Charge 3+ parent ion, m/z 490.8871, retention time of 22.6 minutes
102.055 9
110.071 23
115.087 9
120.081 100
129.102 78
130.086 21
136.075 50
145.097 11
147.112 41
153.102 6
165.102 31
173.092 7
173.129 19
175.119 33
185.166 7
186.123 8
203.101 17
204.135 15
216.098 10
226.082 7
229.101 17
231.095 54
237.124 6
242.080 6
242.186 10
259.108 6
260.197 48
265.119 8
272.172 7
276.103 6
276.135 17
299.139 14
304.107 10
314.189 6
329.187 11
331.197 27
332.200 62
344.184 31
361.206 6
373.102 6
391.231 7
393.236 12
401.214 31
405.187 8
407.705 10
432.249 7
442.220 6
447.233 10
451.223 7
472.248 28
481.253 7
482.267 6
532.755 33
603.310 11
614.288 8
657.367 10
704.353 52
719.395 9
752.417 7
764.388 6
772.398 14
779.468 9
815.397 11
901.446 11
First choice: NEYYEDGKAPER
Probability correct: 0.99
Mass error: -1.9 ppm; Cleavages seen: 8 of 11; Neutral mass: 1469.639 Da; Order not fixed by the main ion series: N1-E2, G7-K8, P10-E11
Fragment matches: 175.119: y1; 401.214: y3; 472.248: y4; 657.367: y6; 329.187: y6(2+); 772.398: y7; 901.446: y8; 451.223: y8(2+); 532.755: y9(2+); 614.288: y10(2+); 442.220: y8-H2O(2+); 226.082: b2-H2O; 216.098: a2; 102.055: immonium E; 136.075: immonium Y

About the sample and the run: Sample species: Maribacter sp. MAR_2009_72. Conditions of this sample: strain: MAR_2009_72 (DSM 29384); material: cells; medium: HaHa_100V with 0.3 g/L casamino acids; treatment: galactose; dose: 2 g/L; time: harvest at OD600 0.25. Enzyme used for proteolysis: trypsin. Spectra from Q Exactive HF, fragmentation method HCD.